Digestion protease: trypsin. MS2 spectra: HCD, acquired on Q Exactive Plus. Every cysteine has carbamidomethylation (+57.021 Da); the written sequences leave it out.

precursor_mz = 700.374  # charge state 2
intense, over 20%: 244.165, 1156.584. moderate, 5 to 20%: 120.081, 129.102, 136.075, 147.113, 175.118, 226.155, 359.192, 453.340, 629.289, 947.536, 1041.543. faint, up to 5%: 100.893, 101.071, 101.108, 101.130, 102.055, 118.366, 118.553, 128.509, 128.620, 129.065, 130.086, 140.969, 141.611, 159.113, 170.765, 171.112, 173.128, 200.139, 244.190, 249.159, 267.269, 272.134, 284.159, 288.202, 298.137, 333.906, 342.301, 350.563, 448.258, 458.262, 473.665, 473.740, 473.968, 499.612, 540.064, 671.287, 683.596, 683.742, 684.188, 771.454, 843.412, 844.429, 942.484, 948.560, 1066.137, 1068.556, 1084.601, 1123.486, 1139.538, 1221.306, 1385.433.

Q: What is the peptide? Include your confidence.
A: RDELDTLVVDPK, 0.99

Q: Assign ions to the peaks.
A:
y1: 147.11
y2: 244.17
y3: 359.19
y4: 458.26
y7: 771.45
b2: 272.13
b5: 629.29
b7: 843.41
b8: 942.48
b9: 1041.54
b10: 1156.58
y1-H2O: 129.10
y1-NH3: 130.09
y2-H2O: 226.16
b10-NH3: 1139.54
Imm-K: 101.11
Imm-E: 102.06

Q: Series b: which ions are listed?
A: b2, b5, b7, b8, b9 and b10.

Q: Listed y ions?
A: y1, y2, y3, y4 and y7.

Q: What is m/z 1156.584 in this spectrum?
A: m/z 1156.584 is identified as b10, representing the first 10 residues (RDELDTLVVD), charge 1+.